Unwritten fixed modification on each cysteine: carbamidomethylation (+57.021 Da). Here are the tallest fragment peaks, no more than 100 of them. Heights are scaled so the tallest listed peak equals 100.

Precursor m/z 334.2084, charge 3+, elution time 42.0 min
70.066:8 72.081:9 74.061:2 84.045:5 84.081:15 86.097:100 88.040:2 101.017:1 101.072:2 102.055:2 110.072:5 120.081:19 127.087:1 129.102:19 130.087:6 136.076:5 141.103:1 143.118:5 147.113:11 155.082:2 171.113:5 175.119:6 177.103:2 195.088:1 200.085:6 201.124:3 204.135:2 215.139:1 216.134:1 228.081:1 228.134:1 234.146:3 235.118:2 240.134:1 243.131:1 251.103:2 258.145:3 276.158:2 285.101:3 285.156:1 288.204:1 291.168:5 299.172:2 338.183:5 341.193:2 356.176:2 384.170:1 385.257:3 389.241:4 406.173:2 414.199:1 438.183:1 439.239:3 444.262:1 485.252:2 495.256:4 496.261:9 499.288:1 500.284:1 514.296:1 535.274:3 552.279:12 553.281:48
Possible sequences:
1. LKQEILEK [95%]
Mods: none | Matched intensity: 45% | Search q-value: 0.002 | Source protein: FK506-binding protein 15 (FKBP15, Q5T1M5) | Species: Homo sapiens | Neutral mass: 999.603 Da
Identified fragments:
y1: 147.113
y1^2+: 74.061
y2: 276.158
y3: 389.241
y7^2+: 444.262
b4: 499.288
y1-H2O: 129.102
y1-NH3: 130.087
y2-H2O: 258.145
Imm-E-H2O: 84.045
Imm-K-NH3: 84.081
Imm-L/I: 86.097
Imm-Q: 101.072
Imm-E: 102.055

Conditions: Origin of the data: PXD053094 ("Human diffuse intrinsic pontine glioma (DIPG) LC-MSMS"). Source organism: Homo sapiens. Sample details: material: anti-Flag immunoprecipitate from whole-cell lysate; extract: Flag affinity pull-down, SDS-PAGE gel bands. Digested with trypsin. These are HCD spectra acquired on Q Exactive HF.